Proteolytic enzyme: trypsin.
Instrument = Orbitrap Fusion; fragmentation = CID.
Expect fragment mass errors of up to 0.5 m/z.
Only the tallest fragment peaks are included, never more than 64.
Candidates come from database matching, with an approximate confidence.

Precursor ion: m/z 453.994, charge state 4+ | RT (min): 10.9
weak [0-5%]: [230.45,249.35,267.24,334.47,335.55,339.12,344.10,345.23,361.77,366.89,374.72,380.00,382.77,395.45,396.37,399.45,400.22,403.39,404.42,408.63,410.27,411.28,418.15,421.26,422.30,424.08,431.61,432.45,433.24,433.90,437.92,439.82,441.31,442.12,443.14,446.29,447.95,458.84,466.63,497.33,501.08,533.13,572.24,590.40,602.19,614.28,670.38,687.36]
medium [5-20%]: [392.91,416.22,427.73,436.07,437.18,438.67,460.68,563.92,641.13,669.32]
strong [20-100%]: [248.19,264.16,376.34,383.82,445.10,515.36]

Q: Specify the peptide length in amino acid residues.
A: The peptide has 14 residues.

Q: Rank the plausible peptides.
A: (tmt)-GEPHHELPPGSTK(ac)R, probability 99%

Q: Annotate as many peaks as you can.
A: {"y5": 590.40, "y6": 687.36, "y7^2": 392.91, "b2": 416.22, "b7^2": 515.36, "b8^2": 563.92, "b8^3": 376.34, "b10^3": 427.73, "y6-H2O": 669.32, "y7-H2O^2": 383.82, "y12-H2O^3": 460.68}